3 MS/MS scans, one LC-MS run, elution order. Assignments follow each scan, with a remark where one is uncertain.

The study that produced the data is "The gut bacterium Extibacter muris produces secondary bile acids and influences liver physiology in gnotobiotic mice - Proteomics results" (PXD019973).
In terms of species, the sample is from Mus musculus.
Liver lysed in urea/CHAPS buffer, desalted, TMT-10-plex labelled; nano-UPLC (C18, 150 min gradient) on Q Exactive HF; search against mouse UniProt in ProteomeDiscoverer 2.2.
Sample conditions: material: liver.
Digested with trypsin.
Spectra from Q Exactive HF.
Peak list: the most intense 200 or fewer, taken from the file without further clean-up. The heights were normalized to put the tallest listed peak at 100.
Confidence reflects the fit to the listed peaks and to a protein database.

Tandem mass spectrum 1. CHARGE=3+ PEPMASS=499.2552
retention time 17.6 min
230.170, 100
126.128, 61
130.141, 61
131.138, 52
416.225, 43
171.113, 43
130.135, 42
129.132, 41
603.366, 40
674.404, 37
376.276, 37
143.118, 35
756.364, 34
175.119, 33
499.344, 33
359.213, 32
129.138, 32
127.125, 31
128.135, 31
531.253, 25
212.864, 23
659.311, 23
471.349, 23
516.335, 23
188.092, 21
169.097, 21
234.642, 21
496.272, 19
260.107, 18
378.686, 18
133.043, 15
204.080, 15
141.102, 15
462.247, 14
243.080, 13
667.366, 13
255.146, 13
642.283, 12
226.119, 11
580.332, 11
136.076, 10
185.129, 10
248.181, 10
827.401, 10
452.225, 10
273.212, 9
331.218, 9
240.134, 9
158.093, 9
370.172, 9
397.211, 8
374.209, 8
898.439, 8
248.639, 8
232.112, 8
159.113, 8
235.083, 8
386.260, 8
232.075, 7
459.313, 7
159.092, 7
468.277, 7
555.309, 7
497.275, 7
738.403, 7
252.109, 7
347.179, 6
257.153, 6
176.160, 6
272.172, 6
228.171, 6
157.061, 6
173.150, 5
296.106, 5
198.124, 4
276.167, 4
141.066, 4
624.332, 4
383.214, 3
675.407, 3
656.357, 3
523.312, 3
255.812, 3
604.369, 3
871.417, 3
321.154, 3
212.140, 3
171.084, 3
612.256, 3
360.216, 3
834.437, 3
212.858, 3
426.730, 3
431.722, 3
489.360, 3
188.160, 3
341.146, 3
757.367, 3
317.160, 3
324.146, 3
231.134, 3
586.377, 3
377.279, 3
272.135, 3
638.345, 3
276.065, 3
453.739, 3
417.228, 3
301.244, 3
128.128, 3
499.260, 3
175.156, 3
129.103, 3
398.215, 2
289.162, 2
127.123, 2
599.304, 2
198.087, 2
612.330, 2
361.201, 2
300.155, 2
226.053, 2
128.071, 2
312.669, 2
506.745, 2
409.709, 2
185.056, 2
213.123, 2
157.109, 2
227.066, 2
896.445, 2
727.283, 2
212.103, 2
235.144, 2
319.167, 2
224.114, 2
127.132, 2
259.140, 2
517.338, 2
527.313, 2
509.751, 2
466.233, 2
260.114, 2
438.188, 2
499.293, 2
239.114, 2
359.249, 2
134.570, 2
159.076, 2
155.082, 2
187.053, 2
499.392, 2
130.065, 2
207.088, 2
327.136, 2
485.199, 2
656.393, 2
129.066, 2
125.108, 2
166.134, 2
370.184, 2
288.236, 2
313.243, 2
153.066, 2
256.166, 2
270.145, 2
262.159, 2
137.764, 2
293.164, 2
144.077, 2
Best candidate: (tmt)-EHQSANHWTR via the M+1 peak
Match confidence: uncertain, 45%
Ions assigned: y1 at 175.119, y2 at 276.167, y3 at 462.247, y4 at 599.304, y4 2+ at 300.155, y7 at 871.417, b1 at 359.213, b2 at 496.272, b2 2+ at 248.639, b3 at 624.332, b3 2+ at 312.669, b6 at 896.445, y1-H2O at 157.109, y1-NH3 at 158.093, y2-NH3 at 259.140, b4-H2O 2+ at 347.179, a1 at 331.218, a2 at 468.277, immonium W at 159.092, cleaved tag at 230.170, reporter ion at 126.128, reporter ion at 127.123, reporter ion at 127.125, reporter ion at 127.132, reporter ion at 128.128, reporter ion at 128.135, reporter ion at 129.132, reporter ion at 129.138, reporter ion at 130.135, reporter ion at 130.141, reporter ion at 131.138, b1 13C at 360.216, b2 13C at 497.275

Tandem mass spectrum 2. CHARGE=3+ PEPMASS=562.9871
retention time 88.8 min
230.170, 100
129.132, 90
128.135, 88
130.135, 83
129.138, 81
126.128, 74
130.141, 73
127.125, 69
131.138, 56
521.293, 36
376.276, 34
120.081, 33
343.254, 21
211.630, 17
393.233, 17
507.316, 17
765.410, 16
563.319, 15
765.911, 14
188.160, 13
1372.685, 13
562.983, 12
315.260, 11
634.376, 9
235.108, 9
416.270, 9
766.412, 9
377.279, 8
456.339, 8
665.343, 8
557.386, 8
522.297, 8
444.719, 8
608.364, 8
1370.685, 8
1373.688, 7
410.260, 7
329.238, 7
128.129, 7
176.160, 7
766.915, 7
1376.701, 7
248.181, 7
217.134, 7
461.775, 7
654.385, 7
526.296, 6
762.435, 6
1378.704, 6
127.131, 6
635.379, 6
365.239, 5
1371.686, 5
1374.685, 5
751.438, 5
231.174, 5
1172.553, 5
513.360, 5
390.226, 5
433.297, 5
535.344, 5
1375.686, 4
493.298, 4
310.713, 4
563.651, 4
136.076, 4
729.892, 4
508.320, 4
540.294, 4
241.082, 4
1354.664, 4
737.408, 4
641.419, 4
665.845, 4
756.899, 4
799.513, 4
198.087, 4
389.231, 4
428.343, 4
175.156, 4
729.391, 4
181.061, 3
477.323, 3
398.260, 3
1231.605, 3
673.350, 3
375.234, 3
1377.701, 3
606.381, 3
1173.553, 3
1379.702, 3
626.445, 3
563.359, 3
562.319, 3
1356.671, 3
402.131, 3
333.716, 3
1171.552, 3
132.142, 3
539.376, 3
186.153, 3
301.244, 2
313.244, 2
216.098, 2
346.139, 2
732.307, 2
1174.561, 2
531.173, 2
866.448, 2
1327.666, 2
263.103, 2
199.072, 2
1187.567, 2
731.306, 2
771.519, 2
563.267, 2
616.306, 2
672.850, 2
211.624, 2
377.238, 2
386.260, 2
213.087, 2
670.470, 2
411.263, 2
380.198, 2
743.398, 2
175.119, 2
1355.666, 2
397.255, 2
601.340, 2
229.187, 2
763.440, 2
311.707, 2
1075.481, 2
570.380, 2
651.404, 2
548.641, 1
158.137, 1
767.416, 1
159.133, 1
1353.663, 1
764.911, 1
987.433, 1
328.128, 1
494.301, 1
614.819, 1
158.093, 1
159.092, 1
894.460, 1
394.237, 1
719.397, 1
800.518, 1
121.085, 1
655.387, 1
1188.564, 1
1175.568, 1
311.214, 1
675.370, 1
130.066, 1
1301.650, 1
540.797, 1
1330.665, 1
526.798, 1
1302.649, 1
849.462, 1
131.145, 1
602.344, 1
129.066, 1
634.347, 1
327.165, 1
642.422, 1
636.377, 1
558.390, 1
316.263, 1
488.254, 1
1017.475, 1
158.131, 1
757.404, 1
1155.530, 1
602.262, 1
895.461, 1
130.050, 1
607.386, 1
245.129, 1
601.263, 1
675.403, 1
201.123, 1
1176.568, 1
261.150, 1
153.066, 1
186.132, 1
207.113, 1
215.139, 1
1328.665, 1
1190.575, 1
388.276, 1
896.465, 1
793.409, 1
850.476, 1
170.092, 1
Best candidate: (tmt)-LITLEEEMTK(tmt) and a sodium ion in place of a proton (+21.982 Da), position not fixed by the fragments
Match confidence: probable, 90%
Ions assigned: y1 at 376.276, y2 at 477.323, y3 at 608.364, y4 at 737.408, y5 2+ at 444.719, y6 at 1017.475, y8 at 1231.605, y8 2+ at 616.306, y9 2+ at 672.850, b1 at 343.254, b2 at 456.339, b3 at 557.386, b4 at 670.470, b5 at 799.513, y4-H2O at 719.397, y9-NH3 at 1327.666, b3-H2O at 539.376, a1 at 315.260, a2 at 428.343, a5 at 771.519, precursor 3+ at 562.983, cleaved tag at 230.170, reporter ion at 126.128, reporter ion at 127.125, reporter ion at 127.131, reporter ion at 128.129, reporter ion at 128.135, reporter ion at 129.132, reporter ion at 129.138, reporter ion at 130.135, reporter ion at 130.141, reporter ion at 131.138, reporter ion at 131.145, reporter ion 13C at 132.142, cleaved tag 13C at 231.174, a1 13C at 316.263, y1 13C at 377.279, b3 13C at 558.390, precursor 3+ 13C at 563.319, precursor 3+ 13C2 at 563.651, b5 13C at 800.518, y9-NH3 13C at 1328.665

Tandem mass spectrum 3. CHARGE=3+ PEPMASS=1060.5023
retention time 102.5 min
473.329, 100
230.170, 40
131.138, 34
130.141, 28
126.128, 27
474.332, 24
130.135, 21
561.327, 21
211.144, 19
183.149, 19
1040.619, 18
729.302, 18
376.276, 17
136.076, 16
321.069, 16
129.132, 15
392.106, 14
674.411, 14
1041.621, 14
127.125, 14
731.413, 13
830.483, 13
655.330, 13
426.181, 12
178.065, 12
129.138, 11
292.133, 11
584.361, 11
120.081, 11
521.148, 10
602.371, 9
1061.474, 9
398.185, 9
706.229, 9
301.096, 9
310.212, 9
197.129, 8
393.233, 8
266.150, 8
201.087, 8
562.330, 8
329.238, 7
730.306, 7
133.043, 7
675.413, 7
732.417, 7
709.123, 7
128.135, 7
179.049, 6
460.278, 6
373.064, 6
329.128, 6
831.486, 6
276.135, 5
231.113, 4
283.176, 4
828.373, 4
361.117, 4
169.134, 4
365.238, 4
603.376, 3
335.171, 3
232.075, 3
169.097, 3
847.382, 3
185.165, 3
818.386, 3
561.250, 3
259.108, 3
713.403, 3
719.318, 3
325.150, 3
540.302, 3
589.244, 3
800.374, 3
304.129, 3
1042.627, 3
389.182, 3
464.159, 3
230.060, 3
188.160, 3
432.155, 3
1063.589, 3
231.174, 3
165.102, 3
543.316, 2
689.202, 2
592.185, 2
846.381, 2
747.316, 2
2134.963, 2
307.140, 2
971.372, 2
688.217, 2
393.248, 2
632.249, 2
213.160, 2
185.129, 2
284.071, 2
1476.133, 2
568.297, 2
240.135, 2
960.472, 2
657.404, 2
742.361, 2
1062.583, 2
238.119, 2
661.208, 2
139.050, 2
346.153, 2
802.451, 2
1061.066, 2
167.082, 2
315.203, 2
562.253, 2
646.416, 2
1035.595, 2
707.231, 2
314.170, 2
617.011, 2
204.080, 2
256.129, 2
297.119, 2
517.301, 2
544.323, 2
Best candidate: C(cam)C(cam)AEANPPAC(cam)YGTVLAEFQPLVEEPK(tmt)
Match confidence: probable, 90%
Ions assigned: y1 at 376.276, y2 at 473.329, y3 at 602.371, y4 at 731.413, y5 at 830.483, y7 at 1040.619, b2 at 321.069, b3 at 392.106, b4 at 521.148, b5 at 592.185, b6 at 706.229, b9 at 971.372, y3-H2O at 584.361, y4-H2O at 713.403, b6-H2O at 688.217, b6-NH3 at 689.202, a1 at 133.043, int(PPA) at 266.150, int(PLV) at 310.212, int(LAE) at 314.170, int(PAC(cam)) at 329.128, int(C(cam)AE) at 361.117, int(PPAC(cam)) at 426.181, int(C(cam)AEA) at 432.155, int(PLVEE) at 568.297, int(PPAC(cam)Y) at 589.244, immonium F at 120.081, immonium Y at 136.076, cleaved tag at 230.170, reporter ion at 126.128, reporter ion at 127.125, reporter ion at 128.135, reporter ion at 129.132, reporter ion at 129.138, reporter ion at 130.135, reporter ion at 130.141, reporter ion at 131.138, cleaved tag 13C at 231.174, y2 13C at 474.332, y3 13C at 603.376, b6 13C at 707.231, y4 13C at 732.417, y5 13C at 831.486, y7 13C at 1041.621, y7 13C2 at 1042.627